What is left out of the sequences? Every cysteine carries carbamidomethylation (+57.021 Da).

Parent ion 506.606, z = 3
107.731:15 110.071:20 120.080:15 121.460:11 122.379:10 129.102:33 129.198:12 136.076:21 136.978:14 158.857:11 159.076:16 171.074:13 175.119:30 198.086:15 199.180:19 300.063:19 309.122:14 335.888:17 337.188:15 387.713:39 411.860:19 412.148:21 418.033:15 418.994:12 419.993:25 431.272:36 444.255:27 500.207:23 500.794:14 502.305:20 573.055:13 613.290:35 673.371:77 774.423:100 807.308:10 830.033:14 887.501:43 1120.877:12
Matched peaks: y1 +R at 175.119, y4 +GAK at 431.272, y5 +A at 502.305, y7 +GN at 673.371, y7^2 at 337.188, y8 +T at 774.423, y8^2 at 387.713, y9 +L at 887.501, y9^2 at 444.255, y10^2 +L at 500.794, b2-H2O at 198.086, b6-H2O at 500.207, b7-H2O at 613.290, SA internal at 159.076
Potential peptides:
- QSSGSALLTGNAGAKR | highly likely
Modified residues: none; Elemental formula: C61H108N22O23; Calculated mass: 1516.7958 Da; Backbone bonds with an ion: 7 of 15; Source protein: Nephrocystin 3-like N-terminal domain-containing protein (ASPBRDRAFT_162737, A0A1L9U5M6); Order not shown by the fragments: Q1-A6, G10-N11, G13-K15

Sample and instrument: Sampled organism(s): Aspergillus brasiliensis CBS 101740. Proteins briefly migrated in SDS-PAGE, excised as a single band, cysteines alkylated, trypsin digested; label-free LC-MS/MS on a Q Exactive HF. Recorded for this sample: strain: CBS 101740; material: conidia; treatment: pulsed light; dose: 1.24 J/cm2. Digestion was done with trypsin. Instrument: Q Exactive HF.